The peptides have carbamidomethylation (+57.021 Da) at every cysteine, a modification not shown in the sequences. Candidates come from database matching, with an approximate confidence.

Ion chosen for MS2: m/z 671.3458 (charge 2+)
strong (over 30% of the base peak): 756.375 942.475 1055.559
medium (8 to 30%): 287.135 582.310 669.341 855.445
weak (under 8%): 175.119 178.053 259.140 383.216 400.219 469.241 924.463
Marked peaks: 175.119 y1, 259.140 a3, 287.135 b3, 383.216 y3, 400.219 b4, 469.241 b5-H2O, 582.310 y6, 669.341 y7, 756.375 y8, 855.445 y9, 924.463 y10-H2O, 942.475 y10, 1055.559 y11
Candidate sequences:
* [Carbamyl]-SGVLSVSSGAAAHR [very likely]
Backbone bonds with an ion: 8 of 13; Protein: Laminin subunit alpha-4 (LAMA4, Q16363); Protein's organism: Homo sapiens; Precursor neutral mass: 1340.677 Da; Order taken from the database: S1-V3, G9-A11, A12-H13

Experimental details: Sample from Homo sapiens. Experimental condition: clinical group: ovarian cancer metastasis; extract: ECM enrichment, urea solubilization, trypsin digest. Enzyme used for proteolysis: trypsin. For these measurements the instrument was Q Exactive.